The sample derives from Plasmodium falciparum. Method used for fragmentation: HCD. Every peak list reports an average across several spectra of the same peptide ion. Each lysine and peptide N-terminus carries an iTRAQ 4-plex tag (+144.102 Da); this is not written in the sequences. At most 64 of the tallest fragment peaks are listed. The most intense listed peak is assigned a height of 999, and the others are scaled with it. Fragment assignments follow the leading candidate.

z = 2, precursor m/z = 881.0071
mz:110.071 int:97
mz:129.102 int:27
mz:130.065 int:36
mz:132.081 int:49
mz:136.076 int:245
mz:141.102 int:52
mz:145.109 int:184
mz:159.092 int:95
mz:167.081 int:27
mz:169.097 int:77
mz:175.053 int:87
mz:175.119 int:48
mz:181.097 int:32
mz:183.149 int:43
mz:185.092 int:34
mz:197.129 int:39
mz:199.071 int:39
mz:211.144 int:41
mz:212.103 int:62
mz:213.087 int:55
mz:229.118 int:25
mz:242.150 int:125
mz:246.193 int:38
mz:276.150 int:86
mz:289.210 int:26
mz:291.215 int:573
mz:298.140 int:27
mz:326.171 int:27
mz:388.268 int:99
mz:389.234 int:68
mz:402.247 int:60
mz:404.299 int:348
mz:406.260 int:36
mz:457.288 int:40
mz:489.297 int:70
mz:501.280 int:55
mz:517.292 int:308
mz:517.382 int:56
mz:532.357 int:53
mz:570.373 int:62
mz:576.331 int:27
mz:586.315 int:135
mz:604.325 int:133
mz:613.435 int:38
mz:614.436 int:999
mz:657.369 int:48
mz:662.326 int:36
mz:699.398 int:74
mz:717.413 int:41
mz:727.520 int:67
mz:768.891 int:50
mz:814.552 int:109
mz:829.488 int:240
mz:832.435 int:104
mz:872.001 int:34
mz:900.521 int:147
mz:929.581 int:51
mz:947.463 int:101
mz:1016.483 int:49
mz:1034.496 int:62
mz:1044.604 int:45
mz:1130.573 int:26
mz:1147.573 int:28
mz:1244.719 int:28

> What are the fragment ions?
y1 291.215, y2 404.299, y3 517.382, y4 614.436, y5 727.520, y6 814.552, y7 929.581, y8 1044.604, y10 1244.719, b1 276.150, b2 389.234, b3 517.292, b4 604.325, b5 717.413, b6 832.435, b7 947.463, b8 1034.496, b9 1147.573, b4-H2O 586.315, b5-H2O 699.398, b8-H2O 1016.483, a3 489.297, a4 576.331, precursor-H2O++ 872.001, int. LP-CO 183.149, int. LP 211.144, int. LD 229.118, int. LQ 242.150, intact tag 145.109

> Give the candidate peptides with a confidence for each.
1. MLQSLDDSLPLIK - 0.99

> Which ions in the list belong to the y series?
y1, y2, y3, y4, y5, y6, y7, y8 and y10.

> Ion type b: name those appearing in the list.
b1, b2, b3, b4, b5, b6, b7, b8 and b9.

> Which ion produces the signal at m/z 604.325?
Peak m/z 604.325 -> b4: the first 4 residues (MLQS), charge 1+.